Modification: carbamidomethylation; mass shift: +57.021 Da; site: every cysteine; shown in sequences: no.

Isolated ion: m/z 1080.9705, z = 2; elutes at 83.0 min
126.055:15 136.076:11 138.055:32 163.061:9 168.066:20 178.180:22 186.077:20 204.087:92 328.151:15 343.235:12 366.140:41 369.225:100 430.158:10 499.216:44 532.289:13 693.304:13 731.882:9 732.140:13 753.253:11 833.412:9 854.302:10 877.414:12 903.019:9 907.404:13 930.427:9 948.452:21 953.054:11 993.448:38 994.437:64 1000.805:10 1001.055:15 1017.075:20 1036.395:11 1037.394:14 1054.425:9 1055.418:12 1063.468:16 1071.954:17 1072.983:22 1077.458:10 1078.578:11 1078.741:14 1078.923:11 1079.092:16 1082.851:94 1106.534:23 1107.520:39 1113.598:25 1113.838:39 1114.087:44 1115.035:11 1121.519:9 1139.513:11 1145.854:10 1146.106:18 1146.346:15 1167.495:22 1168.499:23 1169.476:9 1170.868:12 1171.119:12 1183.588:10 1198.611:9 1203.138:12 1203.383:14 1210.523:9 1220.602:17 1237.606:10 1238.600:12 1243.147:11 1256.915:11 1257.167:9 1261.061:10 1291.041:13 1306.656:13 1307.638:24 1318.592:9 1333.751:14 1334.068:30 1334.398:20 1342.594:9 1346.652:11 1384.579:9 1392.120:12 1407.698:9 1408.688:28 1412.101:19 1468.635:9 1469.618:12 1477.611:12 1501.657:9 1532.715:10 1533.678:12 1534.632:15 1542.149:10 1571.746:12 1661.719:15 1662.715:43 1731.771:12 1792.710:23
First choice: unassigned
Precursor neutral mass: 2159.926 Da

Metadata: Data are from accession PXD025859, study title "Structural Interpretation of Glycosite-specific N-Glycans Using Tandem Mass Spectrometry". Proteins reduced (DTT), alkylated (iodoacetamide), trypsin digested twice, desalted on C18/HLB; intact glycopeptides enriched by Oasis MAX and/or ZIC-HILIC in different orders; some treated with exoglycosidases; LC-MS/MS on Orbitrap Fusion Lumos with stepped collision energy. Sample conditions: organism: Mus musculus; material: brain; treatment: sialidase. The protease here was trypsin. For these measurements the instrument was Orbitrap Fusion Lumos and fragmentation was done by HCD.